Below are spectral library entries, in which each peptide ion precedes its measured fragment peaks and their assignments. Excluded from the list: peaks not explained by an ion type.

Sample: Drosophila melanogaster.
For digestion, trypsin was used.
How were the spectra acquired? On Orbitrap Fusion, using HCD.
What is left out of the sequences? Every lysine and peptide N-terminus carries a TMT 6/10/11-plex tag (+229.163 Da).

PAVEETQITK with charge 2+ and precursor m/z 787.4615
[230.170, 100] [intact tag]
[370.264, 13] [a2]
[376.275, 29] [y1]
[398.259, 36] [b2]
[469.333, 10] [a3]
[477.323, 28] [y2]
[497.328, 25] [b3]
[590.407, 15] [y3]
[626.370, 26] [b4]
[718.465, 11] [y4]
[755.413, 20] [b5]
[778.956, 7] [parent-NH3^2+]
[819.513, 16] [y5]
[856.460, 14] [b6]
[948.555, 12] [y6]
[956.524, 7] [a7]
[984.519, 25] [b7]
[1077.597, 16] [y7]
[1097.602, 16] [b8]
[1176.665, 9] [y8]
Confidence: very high

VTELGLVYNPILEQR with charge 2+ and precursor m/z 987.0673
[136.075, 8] [Y immonium]
[175.119, 24] [y1]
[183.149, 10] [internal PI-CO]
[211.144, 8] [internal PI]
[230.170, 100] [intact tag]
[278.113, 7] [internal YN]
[286.150, 13] [y2-NH3]
[301.243, 45] [a1]
[303.177, 49] [y2]
[329.238, 47] [b1]
[430.285, 24] [b2]
[453.269, 7] [internal PILE]
[531.333, 20] [a3]
[545.303, 10] [y4]
[559.327, 65] [b3]
[644.417, 9] [a4]
[672.412, 27] [b4]
[729.433, 58] [b5]
[738.413, 12] [y6-NH3]
[755.439, 32] [y6]
[814.522, 16] [a6]
[842.517, 62] [b6]
[852.456, 10] [y7-NH3]
[869.482, 13] [y7]
[941.585, 51] [b7]
[978.560, 7] [parent-NH3^2+]
[1032.544, 27] [y8]
[1104.647, 17] [b8]
[1131.612, 20] [y9]
[1218.691, 26] [b9]
[1244.697, 10] [y10]
[1301.718, 41] [y11]
[1414.801, 25] [y12]
[1543.843, 12] [y13]
[1644.891, 32] [y14]
Confidence: very high